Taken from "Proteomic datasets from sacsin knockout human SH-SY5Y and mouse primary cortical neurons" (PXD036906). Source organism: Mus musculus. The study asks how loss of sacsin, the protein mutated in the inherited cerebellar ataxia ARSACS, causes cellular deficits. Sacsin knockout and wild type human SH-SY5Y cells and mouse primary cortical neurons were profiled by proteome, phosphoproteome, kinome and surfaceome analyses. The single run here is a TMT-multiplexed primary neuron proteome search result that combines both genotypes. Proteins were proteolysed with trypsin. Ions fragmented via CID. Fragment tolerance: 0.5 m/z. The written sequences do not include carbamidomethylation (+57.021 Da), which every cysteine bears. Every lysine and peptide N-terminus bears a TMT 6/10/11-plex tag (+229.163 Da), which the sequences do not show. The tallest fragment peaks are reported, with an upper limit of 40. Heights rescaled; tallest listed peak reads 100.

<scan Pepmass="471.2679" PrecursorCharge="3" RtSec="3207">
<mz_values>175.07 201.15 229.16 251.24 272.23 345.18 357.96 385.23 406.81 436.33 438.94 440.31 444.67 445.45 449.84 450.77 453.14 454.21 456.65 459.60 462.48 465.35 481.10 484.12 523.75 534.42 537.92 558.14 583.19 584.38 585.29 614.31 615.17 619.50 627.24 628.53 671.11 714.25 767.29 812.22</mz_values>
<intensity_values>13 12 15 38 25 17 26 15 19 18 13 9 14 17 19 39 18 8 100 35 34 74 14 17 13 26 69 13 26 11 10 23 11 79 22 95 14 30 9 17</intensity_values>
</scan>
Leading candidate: DRVPTYLYR
Estimated probability: 0.99
Molecular formula: C62[13C]4H103N16[15N]O17 | Monoisotopic mass: 1410.7822 Da | Precursor mass error: -0.3 ppm | Backbone bonds with an ion: 8 of 8 | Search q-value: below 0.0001 | Organism: Mus musculus | Neutral mass: 1410.782 Da | Order not shown by the fragments: none
Annotated peaks: y1 175.07, b2^2 251.24, b1 345.18, y5^2 357.96, y6^2 406.81, y7^2 456.65, precursor-H2O^3 465.35, b6^2 481.10, b2-NH3 484.12, y8^2 534.42, b7^2 537.92, b3-NH3 583.19, b3-NH3 iso1 584.38, y4 614.31, y4 iso1 615.17, b8^2 619.50, y6 812.22